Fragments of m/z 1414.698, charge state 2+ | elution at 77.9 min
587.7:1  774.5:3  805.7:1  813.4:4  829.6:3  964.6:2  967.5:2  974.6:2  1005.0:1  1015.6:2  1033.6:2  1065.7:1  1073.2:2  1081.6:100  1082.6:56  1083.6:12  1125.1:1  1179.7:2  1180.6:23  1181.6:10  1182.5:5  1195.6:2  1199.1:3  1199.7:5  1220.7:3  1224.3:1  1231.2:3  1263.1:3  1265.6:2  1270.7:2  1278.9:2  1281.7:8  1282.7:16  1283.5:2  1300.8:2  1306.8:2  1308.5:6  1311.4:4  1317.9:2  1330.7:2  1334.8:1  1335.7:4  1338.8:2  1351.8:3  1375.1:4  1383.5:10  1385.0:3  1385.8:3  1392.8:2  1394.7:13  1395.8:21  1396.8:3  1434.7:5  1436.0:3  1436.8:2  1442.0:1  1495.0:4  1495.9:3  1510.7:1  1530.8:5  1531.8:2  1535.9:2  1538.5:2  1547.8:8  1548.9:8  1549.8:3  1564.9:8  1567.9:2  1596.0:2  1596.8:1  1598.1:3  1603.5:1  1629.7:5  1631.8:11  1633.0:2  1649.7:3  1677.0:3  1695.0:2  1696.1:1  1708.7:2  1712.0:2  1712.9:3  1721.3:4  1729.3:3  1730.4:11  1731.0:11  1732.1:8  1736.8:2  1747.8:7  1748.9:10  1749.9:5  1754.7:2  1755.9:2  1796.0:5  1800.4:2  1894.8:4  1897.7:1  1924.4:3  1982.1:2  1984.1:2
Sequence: AAEDYLGQSVTEAVITVPAYFNDAQR, 0.90
Formula: C125H190N32O43
Theoretical neutral mass: 2827.3665 Da
Share of listed intensity explained: 52%
Cleavages seen: 6 of 25
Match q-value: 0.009
From protein: Chaperone protein DnaK (dnaK, A0A7W7ZFR0)
Protein positions: 123-148
Observed mass: 2827.381 Da
Residues whose order the peaks leave open: A1-E12, P18-R26
Identified fragments:
* 1081.6 = y9
* 1180.6 = y10
* 1281.7 = y11
* 1394.7 = y12
* 1564.9 = y14
* 1335.7 = b13
* 1434.7 = b14
* 1547.8 = b15
* 1747.8 = b17
* 1530.8 = b15-NH3
* 1631.8 = b16-NH3
* 1731.0 = b17-NH3
* 1082.6 = y9 isotope
* 1181.6 = y10 isotope
* 1531.8 = b15-NH3 isotope
* 1548.9 = b15 isotope
* 1633.0 = b16-NH3 isotope
* 1732.1 = b17-NH3 isotope

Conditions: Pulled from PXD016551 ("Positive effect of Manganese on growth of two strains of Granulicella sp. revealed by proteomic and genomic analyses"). This one is from Granulicella sp. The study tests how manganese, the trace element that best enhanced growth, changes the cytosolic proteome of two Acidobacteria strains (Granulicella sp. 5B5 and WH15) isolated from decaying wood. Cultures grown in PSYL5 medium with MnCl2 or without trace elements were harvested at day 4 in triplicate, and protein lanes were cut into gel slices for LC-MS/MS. Recorded for this sample: strain: 5B5; genome: CP046444; material: cells (cytosolic protein extract); time: day 4 of growth; medium: PSYL5 medium. The protein sample was treated with trypsin for digestion. These are CID spectra acquired on LTQ Orbitrap Velos. The fragment scans are low resolution (about ±0.5 m/z).